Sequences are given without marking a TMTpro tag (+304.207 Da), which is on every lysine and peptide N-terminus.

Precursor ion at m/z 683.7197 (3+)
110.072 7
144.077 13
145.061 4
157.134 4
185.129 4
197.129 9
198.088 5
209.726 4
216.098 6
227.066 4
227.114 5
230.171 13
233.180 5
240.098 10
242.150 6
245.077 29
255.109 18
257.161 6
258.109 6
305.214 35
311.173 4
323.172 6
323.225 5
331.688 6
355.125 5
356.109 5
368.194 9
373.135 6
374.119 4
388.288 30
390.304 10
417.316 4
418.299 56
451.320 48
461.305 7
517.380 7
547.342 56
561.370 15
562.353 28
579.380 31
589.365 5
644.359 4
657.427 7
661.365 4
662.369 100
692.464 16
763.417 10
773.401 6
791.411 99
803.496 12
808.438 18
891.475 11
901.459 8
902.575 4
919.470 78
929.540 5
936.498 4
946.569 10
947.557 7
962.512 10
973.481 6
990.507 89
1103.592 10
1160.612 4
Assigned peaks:
157.13: int AL-28
185.13: int AL
198.09: int S(-18.01)Q
227.07: int ED-18
240.10: int EQ-18
242.15: int QL
245.08: int ED
255.11: int GS(-18.01)Q
258.11: int EQ
305.21: whole tag
311.17: int S(-18.01)QL
355.13: int DEQ-18
356.11: int EDE-18
368.19: int LGS(-18.01)Q
373.14: int DEQ
374.12: int EDE
390.30: a1
418.30: b1
451.32: y1
547.34: b2
561.37: y2-18
562.35: y2-17
579.38: y2
644.36: b3-18
662.37: b3
692.46: y3
763.42: a4
773.40: b4-18
791.41: b4
803.50: y4-17
891.48: a5
901.46: b5-18
919.47: b5
929.54: y6-17
946.57: y6
962.51: a6
973.48: b6-17
990.51: b6
1103.59: b7
1160.61: b8
Suggested sequence: IEDEQALGS(-18.01)QLQK
Estimated probability: 0.90
Modifications: dehydration on S9
Molecular formula: C77[13C]14H151N19[15N]4O29
Monoisotopic mass: 2048.1399 Da
Backbone bonds with an ion: 11 of 12
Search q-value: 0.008
From protein: Myosin-7 (MYH7, P12883)
Residues: 1094-1106
Species: Homo sapiens
Order taken from the database: S9-Q10

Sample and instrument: The sample derives from Homo sapiens. Peptides were generated by digestion with trypsin. The mass spectrometer used for acquisition was Q Exactive HF-X. Processing: isotope clusters collapsed and converted to charge 1; other peaks left as measured.